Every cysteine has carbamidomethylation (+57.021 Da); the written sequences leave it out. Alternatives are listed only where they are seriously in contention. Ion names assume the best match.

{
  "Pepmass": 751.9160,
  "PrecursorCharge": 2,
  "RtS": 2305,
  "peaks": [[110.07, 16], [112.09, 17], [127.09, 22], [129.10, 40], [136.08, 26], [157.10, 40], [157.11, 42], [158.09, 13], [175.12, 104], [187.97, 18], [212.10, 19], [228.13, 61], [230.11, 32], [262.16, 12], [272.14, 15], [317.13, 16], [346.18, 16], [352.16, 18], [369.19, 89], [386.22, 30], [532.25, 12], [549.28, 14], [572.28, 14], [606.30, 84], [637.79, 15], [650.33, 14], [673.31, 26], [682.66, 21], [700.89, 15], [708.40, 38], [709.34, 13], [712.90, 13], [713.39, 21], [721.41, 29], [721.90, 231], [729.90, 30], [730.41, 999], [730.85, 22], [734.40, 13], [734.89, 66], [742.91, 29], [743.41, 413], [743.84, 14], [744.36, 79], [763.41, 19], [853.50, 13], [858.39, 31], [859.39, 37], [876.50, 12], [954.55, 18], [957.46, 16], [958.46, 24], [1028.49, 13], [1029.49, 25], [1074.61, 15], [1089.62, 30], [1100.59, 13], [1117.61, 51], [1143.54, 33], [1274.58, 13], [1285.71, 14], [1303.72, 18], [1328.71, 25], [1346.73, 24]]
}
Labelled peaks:
ion	m/z
Imm-R-NH3	112.09
Imm-Y	136.08
y1-H2O	157.11
y1-NH3	158.09
y1	175.12
y2-NH3	272.14
y3-NH3	369.19
y3	386.22
y4-NH3	532.25
y4	549.28
y5	650.33
precursor-H2O++	742.91
precursor-NH3++	743.41
y6	763.41
b7	853.50
y7	876.50
b8	954.55
a9	1089.62
b9-NH3	1100.59
b9	1117.61
b11	1328.71
y11	1346.73
Match: RQGNK[Carbamyl]ILTYPNR, 0.65 / [Carbamyl]-RQGNKILTYPNR, 0.15
Neutral mass: 1501.817 Da

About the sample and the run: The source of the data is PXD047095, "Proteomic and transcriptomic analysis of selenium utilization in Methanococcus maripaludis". The sample was sourced from Methanococcus maripaludis. The study asks which genes and proteins of the methanogenic archaeon Methanococcus maripaludis respond to selenium supply. Five replicate cultures grown with selenite (culture 0) were serially passaged eight times in selenium-free medium (cultures 1 to 8), and the proteome and transcriptome of selenium-adequate and selenium-depleted cells were compared. Selenium sources and putative transporter mutants were further tested with a reporter strain. Digest: trypsin. Instrument: Q Exactive, HCD.